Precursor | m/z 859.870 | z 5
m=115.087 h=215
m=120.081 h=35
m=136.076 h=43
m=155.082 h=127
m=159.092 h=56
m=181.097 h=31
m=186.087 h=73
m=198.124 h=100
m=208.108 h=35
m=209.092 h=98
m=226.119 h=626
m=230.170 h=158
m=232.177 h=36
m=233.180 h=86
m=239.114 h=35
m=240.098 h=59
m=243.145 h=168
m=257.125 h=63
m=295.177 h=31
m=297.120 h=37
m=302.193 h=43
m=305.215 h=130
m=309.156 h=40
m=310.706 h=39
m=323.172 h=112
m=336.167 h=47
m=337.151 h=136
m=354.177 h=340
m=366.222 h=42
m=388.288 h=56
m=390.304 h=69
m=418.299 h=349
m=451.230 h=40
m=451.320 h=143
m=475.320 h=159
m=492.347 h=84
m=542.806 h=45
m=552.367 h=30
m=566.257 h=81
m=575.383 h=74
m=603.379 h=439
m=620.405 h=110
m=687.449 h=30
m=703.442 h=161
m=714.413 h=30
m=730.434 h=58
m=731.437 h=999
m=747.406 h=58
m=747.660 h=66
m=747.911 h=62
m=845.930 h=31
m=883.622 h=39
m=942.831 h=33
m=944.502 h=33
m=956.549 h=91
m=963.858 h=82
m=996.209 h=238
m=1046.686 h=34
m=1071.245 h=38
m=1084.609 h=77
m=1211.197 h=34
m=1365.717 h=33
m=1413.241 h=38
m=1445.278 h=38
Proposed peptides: {"[+304.2071]-IGQQPQQPGAPPQQDYTK[+304.2071]AWEEYYK[+304.2071]K[+304.2071]": "fairly high"}
PTMs: a TMTpro tag on the N-terminus, a TMTpro tag on K18, a TMTpro tag on K25 and a TMTpro tag on K26
Elemental formula: C172[13C]28H304N40[15N]8O55
Bond coverage: 11 of 25
Order not fixed by the main ion series: P5-Q6, P8-A10, P12-Y23
Annotated peaks:
m/z 136.076: immonium Y
m/z 155.082: internal PG
m/z 159.092: immonium W
m/z 186.087: internal GQ
m/z 198.124: internal QP-CO
m/z 226.119: internal QP
m/z 257.125: internal QQ
m/z 305.215: tag ion
m/z 323.172: internal PPQ
m/z 354.177: internal QQP
m/z 390.304: a1
m/z 418.299: b1
m/z 451.230: internal PQQP
m/z 451.320: y1
m/z 475.320: b2
m/z 566.257: internal PPQQD
m/z 575.383: a3
m/z 603.379: b3
m/z 703.442: a4
m/z 714.413: b4-NH3
m/z 731.437: b4
m/z 883.622: y2
m/z 956.549: b6
m/z 963.858: y15(3+)
m/z 996.209: y16(3+)
m/z 1046.686: y3
m/z 1071.245: y19(3+)
m/z 1084.609: b7
m/z 1445.278: y15(2+)

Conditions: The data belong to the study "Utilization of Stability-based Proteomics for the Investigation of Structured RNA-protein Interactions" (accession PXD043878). Organism of origin: Homo sapiens. The sample: strain: LNCaP; material: nuclear lysate. Cleaved with trypsin. Run on Orbitrap Exploris 480, fragmented with HCD.